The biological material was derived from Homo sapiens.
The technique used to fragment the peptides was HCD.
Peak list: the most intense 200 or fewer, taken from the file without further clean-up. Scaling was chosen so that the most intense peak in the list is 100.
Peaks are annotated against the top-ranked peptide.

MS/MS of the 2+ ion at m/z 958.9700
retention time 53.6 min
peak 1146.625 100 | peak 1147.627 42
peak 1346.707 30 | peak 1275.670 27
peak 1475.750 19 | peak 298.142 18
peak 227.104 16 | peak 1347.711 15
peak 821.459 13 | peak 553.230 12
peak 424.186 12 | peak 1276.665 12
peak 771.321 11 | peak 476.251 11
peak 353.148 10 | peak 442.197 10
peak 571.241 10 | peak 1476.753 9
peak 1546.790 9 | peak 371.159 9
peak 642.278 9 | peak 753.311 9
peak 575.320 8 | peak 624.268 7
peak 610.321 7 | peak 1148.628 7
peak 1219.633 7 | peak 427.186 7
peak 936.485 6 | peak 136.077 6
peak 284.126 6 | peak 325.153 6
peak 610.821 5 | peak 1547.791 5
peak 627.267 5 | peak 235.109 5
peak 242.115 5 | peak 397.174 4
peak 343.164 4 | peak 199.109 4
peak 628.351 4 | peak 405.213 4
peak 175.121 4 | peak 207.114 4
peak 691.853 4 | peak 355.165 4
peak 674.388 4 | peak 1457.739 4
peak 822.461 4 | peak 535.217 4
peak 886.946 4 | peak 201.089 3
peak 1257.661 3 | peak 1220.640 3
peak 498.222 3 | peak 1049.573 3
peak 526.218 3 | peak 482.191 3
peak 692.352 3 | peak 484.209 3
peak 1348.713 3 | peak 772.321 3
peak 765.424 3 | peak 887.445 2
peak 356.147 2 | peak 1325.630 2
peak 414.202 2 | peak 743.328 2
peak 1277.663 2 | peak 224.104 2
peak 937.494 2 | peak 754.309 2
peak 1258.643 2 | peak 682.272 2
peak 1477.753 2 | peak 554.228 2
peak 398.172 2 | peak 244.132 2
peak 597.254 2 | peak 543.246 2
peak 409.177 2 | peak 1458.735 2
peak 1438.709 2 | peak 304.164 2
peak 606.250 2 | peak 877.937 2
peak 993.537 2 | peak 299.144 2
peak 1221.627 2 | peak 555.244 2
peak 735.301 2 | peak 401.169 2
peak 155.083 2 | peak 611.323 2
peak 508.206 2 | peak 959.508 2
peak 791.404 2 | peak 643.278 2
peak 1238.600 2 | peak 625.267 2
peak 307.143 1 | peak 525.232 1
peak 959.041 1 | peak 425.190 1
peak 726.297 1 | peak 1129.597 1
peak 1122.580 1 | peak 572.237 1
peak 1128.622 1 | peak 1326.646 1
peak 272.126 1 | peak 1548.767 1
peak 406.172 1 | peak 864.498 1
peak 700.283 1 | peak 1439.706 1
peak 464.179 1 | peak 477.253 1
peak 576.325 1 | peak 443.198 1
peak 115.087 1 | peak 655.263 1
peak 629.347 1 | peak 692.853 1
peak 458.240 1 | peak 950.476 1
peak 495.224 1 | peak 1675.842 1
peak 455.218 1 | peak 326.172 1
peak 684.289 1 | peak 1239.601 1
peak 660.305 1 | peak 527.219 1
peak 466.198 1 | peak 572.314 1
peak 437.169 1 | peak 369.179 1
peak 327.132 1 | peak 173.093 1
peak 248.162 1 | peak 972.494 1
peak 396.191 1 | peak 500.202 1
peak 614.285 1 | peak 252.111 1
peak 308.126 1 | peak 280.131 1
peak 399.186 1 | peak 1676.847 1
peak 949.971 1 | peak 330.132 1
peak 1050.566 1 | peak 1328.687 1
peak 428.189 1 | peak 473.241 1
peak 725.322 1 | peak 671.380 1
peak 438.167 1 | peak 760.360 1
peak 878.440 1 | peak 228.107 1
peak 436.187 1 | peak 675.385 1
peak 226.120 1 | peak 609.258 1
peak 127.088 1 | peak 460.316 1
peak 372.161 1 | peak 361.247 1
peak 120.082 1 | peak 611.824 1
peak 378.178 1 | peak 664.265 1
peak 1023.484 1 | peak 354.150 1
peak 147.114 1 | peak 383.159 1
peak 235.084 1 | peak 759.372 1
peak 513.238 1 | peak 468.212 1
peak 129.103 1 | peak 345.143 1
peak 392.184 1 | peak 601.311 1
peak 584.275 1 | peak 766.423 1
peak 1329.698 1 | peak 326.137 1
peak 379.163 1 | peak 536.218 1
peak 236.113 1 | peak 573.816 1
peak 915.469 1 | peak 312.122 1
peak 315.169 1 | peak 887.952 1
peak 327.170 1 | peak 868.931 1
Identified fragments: y10 1146.625; y10 isotope 1147.627; y12 1346.707; y11 1275.670; y13 1475.750; internal-PEA 298.142; internal-PE 227.104; y12 isotope 1347.711; y7 821.459; b6-H2O 553.230; b5-H2O 424.186; y11 isotope 1276.665; b8 771.321; y4 476.251; b4-H2O 353.148; b5 442.197; b6 571.241; y13 isotope 1476.753; y14 1546.790; b4 371.159; b7 642.278; b8-H2O 753.311; y5 575.320; b7-H2O 624.268; y10 2nd isotope 1148.628; internal-PEAE 427.186; y8 936.485; internal-GPE 284.126; y14 isotope 1547.791; internal-PEAEAE 627.267; b3 242.115; a4 343.164; internal-PE-CO 199.109; y3 405.213; y1 175.121; internal-GPEA 355.165; y6 674.388; y13-H2O 1457.739; y7 isotope 822.461; y16++ 886.946; internal-EA 201.089; y11-H2O 1257.661; internal-PEAEA 498.222; y9 1049.573; y12 2nd isotope 1348.713; b8 isotope 772.321; y16++ isotope 887.445; a5 414.202; a8 743.328; y11 2nd isotope 1277.663; b3-H2O 224.104; y8 isotope 937.494; b8-H2O isotope 754.309; y11-NH3 1258.643; y13 2nd isotope 1477.753; b6-H2O isotope 554.228; a6 543.246; y13-H2O isotope 1458.735; y2 304.164; y16-H2O++ 877.937; internal-PEA isotope 299.144; internal-EAEA 401.169; internal-GP 155.083; b7 isotope 643.278; b7-H2O isotope 625.267; b5-H2O isotope 425.190; y10-NH3 1129.597; y10-H2O 1128.622; internal-AEA 272.126; y4 isotope 477.253; y5 isotope 576.325; b5 isotope 443.198; y4-H2O 458.240; precursor-H2O++ isotope 950.476; y15 1675.842; internal-EPLD 455.218; internal-PLD 326.172; internal-PLDFV 572.314; internal-AT 173.093; a7 614.285; internal-PEA-H2O 280.131; y15 isotope 1676.847; precursor-H2O++ 949.971; internal-EAE 330.132; y12-H2O 1328.687; internal-PEAE isotope 428.189; internal-PLDF 473.241; internal-PLDFVV 671.380; y16-H2O++ isotope 878.440; internal-PE isotope 228.107; internal-GP-CO 127.088; b4 isotope 372.161; immonium F 120.082; b4-H2O isotope 354.150; y12-H2O isotope 1329.698; y10++ 573.816; internal-EAE-H2O 312.122; y16++ 2nd isotope 887.952
First choice: SGPEAEAEPLDFVVATER
ID confidence: confident, 99%
Elemental formula: C83H129N21O31; Theoretical neutral mass: 1915.9163 Da; Explained intensity: 78%; From protein: Probable N-acetyltransferase 16 (NAT16, Q8N8M0); Position in protein: 44-61; Taxon: Homo sapiens; Precursor neutral mass: 1915.925 Da; Order not shown by the fragments: S1-G2